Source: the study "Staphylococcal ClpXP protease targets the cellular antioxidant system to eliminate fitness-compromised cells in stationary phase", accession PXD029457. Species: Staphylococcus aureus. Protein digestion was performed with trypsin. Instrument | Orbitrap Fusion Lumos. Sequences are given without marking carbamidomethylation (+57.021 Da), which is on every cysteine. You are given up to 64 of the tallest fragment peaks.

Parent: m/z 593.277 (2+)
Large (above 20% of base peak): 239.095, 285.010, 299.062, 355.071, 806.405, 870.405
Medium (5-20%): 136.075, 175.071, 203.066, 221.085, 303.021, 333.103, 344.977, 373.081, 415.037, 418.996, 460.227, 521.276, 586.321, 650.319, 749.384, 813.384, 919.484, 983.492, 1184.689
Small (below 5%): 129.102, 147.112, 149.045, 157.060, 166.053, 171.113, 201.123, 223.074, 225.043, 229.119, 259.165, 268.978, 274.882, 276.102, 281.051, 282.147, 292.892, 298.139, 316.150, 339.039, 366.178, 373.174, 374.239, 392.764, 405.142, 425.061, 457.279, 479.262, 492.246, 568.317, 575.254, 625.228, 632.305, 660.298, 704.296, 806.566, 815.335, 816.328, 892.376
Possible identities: {"SDLGYEM(+15.99)QVK": "99%"}
PTMs: oxidation on M7
Chemical formula: C50H80N12O19S
Calculated mass: 1184.5383 Da
Share of listed intensity explained: 41%
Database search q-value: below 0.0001
From protein: Asparagine--tRNA ligase (asnS, P67571)
Protein positions: 81-90
Taxon: Staphylococcus aureus
Measured neutral mass: 1184.539 Da
Fragment ions:
870.405 y7
806.405 y7-CH4SO
650.319 y5
813.384 y6
136.075 Imm-Y
203.066 b2
521.276 y4
749.384 y6-CH4SO
919.484 y8-CH4SO
983.492 y8
586.321 y5-CH4SO
175.071 a2
147.112 y1
457.279 y4-CH4SO
129.102 y1-H2O
316.150 b3
373.174 b4
374.239 y3
298.139 b3-H2O
632.305 y5-H2O
405.142 int EM(+15.99)Q
492.246 y8++